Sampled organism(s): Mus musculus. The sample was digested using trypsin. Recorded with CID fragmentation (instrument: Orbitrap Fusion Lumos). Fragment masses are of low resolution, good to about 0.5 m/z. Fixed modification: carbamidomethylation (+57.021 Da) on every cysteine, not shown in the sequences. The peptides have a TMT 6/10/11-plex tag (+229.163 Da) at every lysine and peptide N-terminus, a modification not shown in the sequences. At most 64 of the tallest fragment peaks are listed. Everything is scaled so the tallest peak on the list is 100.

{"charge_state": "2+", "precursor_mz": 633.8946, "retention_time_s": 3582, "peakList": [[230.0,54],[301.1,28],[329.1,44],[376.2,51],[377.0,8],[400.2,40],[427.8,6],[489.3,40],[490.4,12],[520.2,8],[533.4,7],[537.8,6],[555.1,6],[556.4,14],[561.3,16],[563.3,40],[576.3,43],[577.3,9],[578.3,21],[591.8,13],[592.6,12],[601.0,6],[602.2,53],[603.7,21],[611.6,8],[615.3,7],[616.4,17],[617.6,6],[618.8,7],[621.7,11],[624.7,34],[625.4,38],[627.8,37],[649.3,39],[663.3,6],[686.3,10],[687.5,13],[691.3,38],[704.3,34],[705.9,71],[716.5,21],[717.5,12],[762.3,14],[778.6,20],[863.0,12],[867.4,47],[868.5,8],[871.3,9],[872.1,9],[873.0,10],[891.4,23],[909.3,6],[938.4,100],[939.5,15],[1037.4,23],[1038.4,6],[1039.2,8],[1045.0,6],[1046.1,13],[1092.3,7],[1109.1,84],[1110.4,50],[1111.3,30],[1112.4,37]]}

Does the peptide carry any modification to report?
The answer is no.

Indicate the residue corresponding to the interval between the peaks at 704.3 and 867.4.
Measured gap 163.1 versus residue mass 163.1: a match to tyrosine (Y).

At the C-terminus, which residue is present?
Lysine [K].

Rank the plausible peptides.
VAYQSLK
Probability: 99%

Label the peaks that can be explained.
301.1: a1; 329.1: b1; 376.2: y1; 377.0: y1 M+1; 400.2: b2; 489.3: y2; 490.4: y2 M+1; 563.3: b3; 576.3: y3; 577.3: y3 M+1; 624.7: prec-H2O 2+; 663.3: a4; 686.3: y4-H2O; 691.3: b4; 704.3: y4; 867.4: y5; 868.5: y5 M+1; 891.4: b6; 938.4: y6; 939.5: y6 M+1

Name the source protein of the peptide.
Unconventional myosin-Ia (Myo1a, O88329), residues 83 to 89.

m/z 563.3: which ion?
The ion at m/z 563.3 is b3, corresponding to the first 3 residues (VAY), charge 1+.

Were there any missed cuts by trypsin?
Missed cleavages: none.